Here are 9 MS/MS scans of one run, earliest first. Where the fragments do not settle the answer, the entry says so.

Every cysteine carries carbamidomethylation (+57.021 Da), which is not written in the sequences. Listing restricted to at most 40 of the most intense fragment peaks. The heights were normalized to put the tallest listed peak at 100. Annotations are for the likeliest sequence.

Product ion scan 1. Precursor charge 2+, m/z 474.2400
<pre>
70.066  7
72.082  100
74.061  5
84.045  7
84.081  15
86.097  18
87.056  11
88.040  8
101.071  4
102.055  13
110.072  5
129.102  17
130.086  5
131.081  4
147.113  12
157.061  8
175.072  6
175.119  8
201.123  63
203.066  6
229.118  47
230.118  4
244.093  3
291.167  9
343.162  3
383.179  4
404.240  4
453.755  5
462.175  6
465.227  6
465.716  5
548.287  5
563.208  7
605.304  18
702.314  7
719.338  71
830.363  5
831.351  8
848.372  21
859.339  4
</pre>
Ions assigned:
y1 147.113
y3 291.167
b2 229.118
b3 343.162
y1-18 129.102
y1-17 130.086
a2 201.123
int(EN) 244.093
Imm-V 72.082
Imm-E-18 84.045
Imm-K-17 84.081
Imm-L/I 86.097
Imm-N 87.056
Imm-E 102.055
Top candidate: VENGGSLGSK
How sure: probable
Modified residues: none
Elemental formula: C38H66N12O16
Calculated monoisotopic mass: 946.4720 Da
Error: -6.9 ppm

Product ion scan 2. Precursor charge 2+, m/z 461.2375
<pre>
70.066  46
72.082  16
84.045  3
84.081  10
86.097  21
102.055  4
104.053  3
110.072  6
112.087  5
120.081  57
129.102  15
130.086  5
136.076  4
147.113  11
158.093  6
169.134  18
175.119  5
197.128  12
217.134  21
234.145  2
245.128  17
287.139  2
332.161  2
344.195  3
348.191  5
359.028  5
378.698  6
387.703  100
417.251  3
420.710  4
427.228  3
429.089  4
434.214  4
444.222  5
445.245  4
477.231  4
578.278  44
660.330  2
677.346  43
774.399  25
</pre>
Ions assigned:
y1 147.113
y2 234.145
y3 348.191
y4 477.231
y5 578.278
y6 677.346
y7 774.399
y7^2 387.703
b2 245.128
b3 344.195
b4 445.245
y1-18 129.102
y1-17 130.086
y7-18^2 378.698
a2 217.134
a4 417.251
int(PV-28) 169.134
int(PV) 197.128
Imm-P 70.066
Imm-V 72.082
Imm-E-18 84.045
Imm-K-17 84.081
Imm-E 102.055
Imm-F 120.081
Top candidate: FPVTENSK
How sure: secure
Modified residues: none
Elemental formula: C41H64N10O14
Calculated monoisotopic mass: 920.4603 Da
Error: +0.1 ppm

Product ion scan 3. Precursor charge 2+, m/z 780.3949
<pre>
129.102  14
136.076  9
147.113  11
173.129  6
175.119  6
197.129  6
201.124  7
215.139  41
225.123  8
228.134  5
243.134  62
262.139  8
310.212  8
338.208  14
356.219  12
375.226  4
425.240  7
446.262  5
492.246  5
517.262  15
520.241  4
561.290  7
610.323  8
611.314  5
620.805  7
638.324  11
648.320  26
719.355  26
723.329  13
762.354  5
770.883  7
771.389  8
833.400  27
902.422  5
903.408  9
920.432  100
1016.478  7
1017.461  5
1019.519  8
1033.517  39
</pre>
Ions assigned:
y1 147.113
y2 262.139
y3 375.226
y4 446.262
y5 561.290
y6 648.320
y7 719.355
y8 833.400
y9 920.432
y10 1033.517
y10^2 517.262
y12^2 638.324
y9-18 902.422
y9-17 903.408
a1 129.102
precursor-18^2 771.389
int(IS-28) 173.129
int(IS) 201.124
int(EL-28) 215.139
int(EL-18) 225.123
int(EL) 243.134
int(ELI-18) 338.208
int(ELI) 356.219
Top candidate: [Carbamyl]-LQELISNASDALDK
How sure: probable
Modified residues: carbamylation on the N-terminus
Elemental formula: C65H110N18O26
Calculated monoisotopic mass: 1558.7839 Da
Error: -5.5 ppm

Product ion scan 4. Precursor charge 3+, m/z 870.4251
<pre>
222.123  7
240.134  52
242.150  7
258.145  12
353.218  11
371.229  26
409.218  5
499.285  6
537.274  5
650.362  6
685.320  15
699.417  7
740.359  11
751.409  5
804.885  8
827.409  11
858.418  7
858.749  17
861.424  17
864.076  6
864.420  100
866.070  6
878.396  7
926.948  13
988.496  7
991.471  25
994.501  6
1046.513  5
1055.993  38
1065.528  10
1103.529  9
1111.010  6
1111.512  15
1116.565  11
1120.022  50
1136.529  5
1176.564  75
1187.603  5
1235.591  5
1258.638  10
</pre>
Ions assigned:
y3 409.218
y4 537.274
y5 650.362
y6 751.409
y8 994.501
y9 1065.528
y12^2 740.359
y13^2 804.885
y14^2 861.424
y15^2 926.948
y16^2 991.471
y17^2 1055.993
y18^2 1120.022
y19^2 1176.564
y20^3 827.409
b2 258.145
b3 371.229
b4 499.285
y18-18^2 1111.010
y18-17^2 1111.512
b2-18 240.134
b3-18 353.218
precursor-18^3 864.420
int(LQ) 242.150
Top candidate: EKLQEEMLQ[Deamidated]REEAENTLQSFR
How sure: secure
Modified residues: deamidation on Q9
Elemental formula: C109H177N31O41S
Calculated monoisotopic mass: 2608.2439 Da
Error: +3.7 ppm

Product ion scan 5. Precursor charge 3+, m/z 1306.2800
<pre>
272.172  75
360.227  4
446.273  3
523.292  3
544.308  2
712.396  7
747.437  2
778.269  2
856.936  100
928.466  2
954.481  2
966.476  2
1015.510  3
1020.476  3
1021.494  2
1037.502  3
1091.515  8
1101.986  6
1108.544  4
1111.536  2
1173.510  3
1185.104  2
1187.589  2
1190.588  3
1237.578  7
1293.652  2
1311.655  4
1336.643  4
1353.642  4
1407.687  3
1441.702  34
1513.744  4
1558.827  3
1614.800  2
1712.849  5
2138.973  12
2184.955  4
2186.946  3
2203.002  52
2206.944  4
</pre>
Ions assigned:
y4 446.273
y8 966.476
y9 1037.502
y10 1108.544
y11 1237.578
y12 1336.643
y13 1407.687
y19 2186.946
y9-17 1020.476
y10-17 1091.515
b15-17 1712.849
b15-17^2 856.936
Top candidate: DALKGTNESLERQMREMEENFAVEAANYQDTIGR as its M+1 isotope
How sure: outside chance
Other contenders: DALKGTN[Deamidated]ESLERQMREMEENFAVEAANYQDTIGR - outside chance; DALKGTNESLERQ[Deamidated]MREMEENFAVEAANYQDTIGR - outside chance; DALKGTNESLERQMREMEEN[Deamidated]FAVEAANYQDTIGR - outside chance

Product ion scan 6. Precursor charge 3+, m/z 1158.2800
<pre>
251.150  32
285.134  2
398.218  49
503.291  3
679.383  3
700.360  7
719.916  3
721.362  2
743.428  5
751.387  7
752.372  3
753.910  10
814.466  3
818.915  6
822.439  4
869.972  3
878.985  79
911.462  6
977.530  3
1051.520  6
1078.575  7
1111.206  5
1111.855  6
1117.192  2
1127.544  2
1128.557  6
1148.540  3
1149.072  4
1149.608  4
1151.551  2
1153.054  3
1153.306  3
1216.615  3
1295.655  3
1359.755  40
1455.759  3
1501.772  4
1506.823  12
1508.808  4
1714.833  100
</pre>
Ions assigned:
y7 743.428
y8 814.466
y9 977.530
y10 1078.575
y11 1149.608
y13 1359.755
y14 1506.823
y14^2 753.910
y15^2 822.439
y16^2 878.985
y16-18^2 869.972
int(IHF) 398.218
Top candidate: [Acetyl]-DLTEFQTNLVPYPRIHFPLATYAPVISAEK
How sure: probable
Modified residues: acetylation on the N-terminus
Elemental formula: C163H246N38O46
Calculated monoisotopic mass: 3471.8078 Da
Error: +3.0 ppm

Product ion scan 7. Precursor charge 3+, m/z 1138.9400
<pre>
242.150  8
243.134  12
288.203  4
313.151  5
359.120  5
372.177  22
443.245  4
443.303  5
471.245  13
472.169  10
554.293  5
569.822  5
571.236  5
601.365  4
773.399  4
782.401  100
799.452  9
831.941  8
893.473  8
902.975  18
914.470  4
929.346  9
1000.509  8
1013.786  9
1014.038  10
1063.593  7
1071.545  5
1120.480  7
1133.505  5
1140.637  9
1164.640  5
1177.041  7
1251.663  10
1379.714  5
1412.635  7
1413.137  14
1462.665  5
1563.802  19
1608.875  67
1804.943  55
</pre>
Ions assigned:
y2 288.203
y5 601.365
y7 893.473
y9 1063.593
y10 1164.640
y11 1251.663
y13 1379.714
y15 1563.802
y15^2 782.401
y16^2 831.941
y18 1804.943
y18^2 902.975
y15-18^2 773.399
int(AAV) 242.150
int(LE) 243.134
int(PSGA) 313.151
Top candidate: TVEVDLHTAKGRFRAAVPSGASTGIYEALELR
How sure: probable
Modified residues: none
Elemental formula: C150H244N44O47
Calculated monoisotopic mass: 3413.8056 Da
Error: -2.2 ppm

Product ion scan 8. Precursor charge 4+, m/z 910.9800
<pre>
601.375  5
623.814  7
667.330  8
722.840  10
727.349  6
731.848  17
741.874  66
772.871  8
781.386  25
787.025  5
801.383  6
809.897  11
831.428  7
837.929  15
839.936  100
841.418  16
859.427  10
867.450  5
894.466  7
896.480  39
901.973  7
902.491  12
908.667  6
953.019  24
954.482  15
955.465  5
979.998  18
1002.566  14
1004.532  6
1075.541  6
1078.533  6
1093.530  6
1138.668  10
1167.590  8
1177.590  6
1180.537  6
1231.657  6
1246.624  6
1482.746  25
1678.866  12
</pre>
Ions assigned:
y8 727.349
y10 954.482
y12 1167.590
y15 1482.746
y15^2 741.874
y17 1678.866
y17^2 839.936
y18^2 896.480
y19^2 953.019
y20^2 1002.566
y17-17^2 831.428
Top candidate: VPLYRHIADLAGN[Deamidated]SEVILPVPAFNVINGGSHAGNK
How sure: outside chance
Other contenders: VPLYRHIADLAGNSEVILPVPAFNVINGGSHAGNK as its M+1 isotope - outside chance

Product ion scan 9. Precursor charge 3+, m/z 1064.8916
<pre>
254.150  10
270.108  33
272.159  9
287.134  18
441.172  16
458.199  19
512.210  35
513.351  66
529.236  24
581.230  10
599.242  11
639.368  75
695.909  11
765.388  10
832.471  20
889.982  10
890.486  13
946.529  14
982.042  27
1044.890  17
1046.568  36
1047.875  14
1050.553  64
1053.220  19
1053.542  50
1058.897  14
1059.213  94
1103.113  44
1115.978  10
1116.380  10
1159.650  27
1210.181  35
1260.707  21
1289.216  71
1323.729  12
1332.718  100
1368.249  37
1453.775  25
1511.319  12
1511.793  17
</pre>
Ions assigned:
y4 513.351
y11^2 639.368
y12^2 695.909
y14^2 832.471
y15^2 889.982
y16^2 946.529
y17^2 982.042
y18^2 1046.568
y19^2 1103.113
y20^2 1159.650
y21^2 1210.181
y22^2 1260.707
y23^2 1289.216
y24^2 1332.718
y25^2 1368.249
y27^2 1453.775
b2 287.134
b4 458.199
b5 529.236
b15^2 765.388
y24-18^2 1323.729
b2-17 270.108
b4-17 441.172
b5-17 512.210
b6-17 599.242
precursor-18^3 1058.897
precursor-17^3 1059.213
y15^2 iso1 890.486
Top candidate: [Carbamyl]-KDGNASGTTLLEALDCILPPTRPTDKPLR
How sure: probable
Modified residues: carbamylation on the N-terminus
Elemental formula: C136H230N40O46S
Calculated monoisotopic mass: 3191.6609 Da
Error: -2.5 ppm

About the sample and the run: The sample was obtained from Homo sapiens. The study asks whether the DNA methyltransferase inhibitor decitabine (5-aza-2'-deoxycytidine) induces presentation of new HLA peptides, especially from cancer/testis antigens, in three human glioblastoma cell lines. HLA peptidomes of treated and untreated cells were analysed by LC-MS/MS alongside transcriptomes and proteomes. Sample details: material: glioblastoma cell line cells. These are HCD spectra.